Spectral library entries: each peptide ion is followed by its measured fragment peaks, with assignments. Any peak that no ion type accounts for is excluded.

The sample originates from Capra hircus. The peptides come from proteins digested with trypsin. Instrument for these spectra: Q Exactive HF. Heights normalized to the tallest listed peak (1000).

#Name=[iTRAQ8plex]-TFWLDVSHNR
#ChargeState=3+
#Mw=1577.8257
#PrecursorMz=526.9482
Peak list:
110.07 : 328 "imm H", 159.09 : 1000 "imm W", 175.12 : 287 "y1+", 406.26 : 234 "b1+", 513.26 : 273 "y4+"
553.33 : 325 "b2+", 612.33 : 261 "y5+", 727.35 : 248 "y6+", 840.43 : 146 "y7+"
Match confidence: secure, 99%

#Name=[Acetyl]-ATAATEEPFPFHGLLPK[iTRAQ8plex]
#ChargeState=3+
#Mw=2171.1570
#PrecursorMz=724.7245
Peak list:
110.07 : 436 "imm H", 145.10 : 209 "internal TA-CO", 155.08 : 112 "internal TA-H2O", 173.09 : 260 "internal TA", 195.09 : 135 "internal HG"
197.09 : 883 "b2-H2O+", 215.10 : 511 "b2+", 217.13 : 243 "internal PF-CO", 231.10 : 123 "internal TE", 245.13 : 209 "internal PF"
258.15 : 86 "a3+", 259.09 : 88 "internal EE", 268.13 : 860 "b3-H2O+", 286.14 : 650 "b3+", 308.17 : 116 "internal HGL"
357.18 : 161 "b4+", 382.19 : 119 "internal PFH", 421.26 : 92 "internal HGLL", 439.21 : 95 "internal PFHG", 440.21 : 145 "b5-H2O+"
451.31 : 207 "y1+", 484.81 : 156 "y6++", 548.37 : 1000 "y2+", 552.30 : 166 "internal PFHGL", 661.45 : 206 "y3+"
665.38 : 175 "internal PFHGLL", 831.55 : 202 "y5+", 968.61 : 89 "y6+"
Match confidence: secure, 99%

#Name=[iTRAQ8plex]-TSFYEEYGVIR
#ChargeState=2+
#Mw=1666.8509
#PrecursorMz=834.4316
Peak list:
102.05 : 146 "imm E", 136.08 : 593 "imm Y", 158.09 : 161 "y1-NH3+", 175.12 : 1000 "y1+", 271.18 : 276 "y2-NH3+"
293.11 : 204 "internal YE", 320.16 : 147 "internal YGV", 406.26 : 181 "b1+", 422.16 : 167 "internal YEE", 444.29 : 185 "y4+"
607.36 : 581 "y5+", 612.37 : 156 "a3+", 640.35 : 166 "b3+", 736.40 : 466 "y6+", 803.42 : 138 "b4+"
865.44 : 295 "y7+", 932.46 : 222 "b5+", 1028.51 : 418 "y8+", 1061.50 : 242 "b6+", 1175.58 : 305 "y9+"
1262.61 : 706 "y10+", 1281.60 : 171 "b8+"
Match confidence: secure, 99%